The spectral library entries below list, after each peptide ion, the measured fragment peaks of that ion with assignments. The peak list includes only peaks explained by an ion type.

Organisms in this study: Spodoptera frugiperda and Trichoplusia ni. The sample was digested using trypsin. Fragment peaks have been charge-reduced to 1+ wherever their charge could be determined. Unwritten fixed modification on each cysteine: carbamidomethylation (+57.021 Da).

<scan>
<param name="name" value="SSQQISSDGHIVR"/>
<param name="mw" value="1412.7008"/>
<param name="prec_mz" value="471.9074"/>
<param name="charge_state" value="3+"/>
<MZ>147.077 157.061 173.128 175.072 175.119 201.123 214.155 216.098 242.149 257.125 274.188 285.120 303.129 344.156 387.272 431.188 483.262 524.331 547.293 581.352 696.380 765.400 783.412 852.433 870.444 983.529 1094.565 1221.635</MZ>
<RelativeIntensity>0.12 0.04 0.02 0.08 0.07 0.02 0.06 0.04 0.02 0.03 0.08 0.03 0.02 0.01 0.11 0.03 0.02 0.09 0.09 0.30 0.18 0.03 0.32 0.06 1.00 0.24 0.23 0.17</RelativeIntensity>
<ion>"a2" "b2-H2O" "int. IS-CO" "b2" "y1" "int. IS" "int. QI-CO" "int. SQ" "int. QI" "int. QQ" "y2" "b3-H2O" "b3" "int. SQQ" "y3" "b4" "y9-H2O²⁺" "y4" "y10-H2O²⁺" "y5" "y6" "y7-H2O" "y7" "y8-H2O" "y8" "y9" "y10-NH3" "y11-H2O"</ion>
</scan>
Confidence in the match: 0.99

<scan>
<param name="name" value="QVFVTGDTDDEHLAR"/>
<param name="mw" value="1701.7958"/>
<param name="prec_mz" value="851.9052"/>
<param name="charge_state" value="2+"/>
<MZ>120.081 175.120 183.113 200.140 201.124 210.124 211.107 219.150 228.135 246.156 247.143 330.182 348.193 357.193 358.176 359.241 375.203 496.300 558.295 564.748 606.271 625.343 738.347 740.369 855.396 956.446 1071.470 1111.474 1128.494 1211.530 1229.541 1310.598 1328.608 1457.662 1475.677</MZ>
<RelativeIntensity>0.11 0.05 0.10 0.25 0.02 0.07 0.03 0.06 0.19 0.03 0.04 0.02 0.02 0.09 0.08 0.03 0.18 0.08 0.02 0.01 0.02 0.17 0.02 0.12 0.06 0.23 0.11 0.02 0.51 0.07 1.00 0.03 0.33 0.05 0.51</RelativeIntensity>
<ion>"immonium F" "y1" "int. VT-H2O" "a2" "int. VT" "b2-H2O" "b2-NH3" "int. VF-CO" "b2" "y2" "int. VF" "int. FVT-H2O" "int. FVT" "b3-H2O" "b3-NH3" "y3" "b3" "y4" "b5-NH3" "y10²⁺" "y11-H2O²⁺" "y5" "y13²⁺" "y6" "y7" "y8" "y9" "y10-NH3" "y10" "y11-H2O" "y11" "y12-H2O" "y12" "b13" "y13"</ion>
</scan>
Confidence in the match: 0.99

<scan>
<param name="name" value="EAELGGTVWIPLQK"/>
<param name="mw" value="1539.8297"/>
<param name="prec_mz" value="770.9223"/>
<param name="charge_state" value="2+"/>
<MZ>130.086 173.092 183.076 201.087 258.145 275.171 312.120 330.129 339.202 371.226 485.309 598.394 784.473 1098.642</MZ>
<RelativeIntensity>0.10 0.07 0.09 0.09 0.07 0.09 0.06 0.17 0.12 0.03 1.00 0.11 0.14 0.24</RelativeIntensity>
<ion>"y1-NH3" "a2" "b2-H2O" "b2" "y2-NH3" "y2" "b3-H2O" "b3" "int. PLQ" "y3-NH3" "y4" "y5" "y6" "y10"</ion>
</scan>
Confidence in the match: 0.99

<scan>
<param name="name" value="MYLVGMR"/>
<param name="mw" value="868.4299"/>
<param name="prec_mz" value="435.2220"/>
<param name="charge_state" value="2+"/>
<MZ>136.076 158.093 161.075 175.119 185.165 189.069 213.160 249.160 267.116 270.181 277.155 289.132 295.111 306.159 346.155 363.181 408.196 445.224 462.250 558.306 575.334 721.377 738.398</MZ>
<RelativeIntensity>0.13 0.03 0.02 0.11 0.04 0.02 0.01 0.04 0.87 0.03 0.03 0.03 0.22 0.01 0.11 0.24 0.05 0.06 0.48 0.03 1.00 0.02 0.55</RelativeIntensity>
<ion>"immonium Y" "y1-NH3" "int. GM-CO" "y1" "int. LV-CO" "int. GM" "int. LV" "int. YL-CO" "a2" "int. LVG" "int. YL" "y2-NH3" "b2" "y2" "y3-NH3" "y3" "b3" "y4-NH3" "y4" "y5-NH3" "y5" "y6-NH3" "y6"</ion>
</scan>
Confidence in the match: 0.99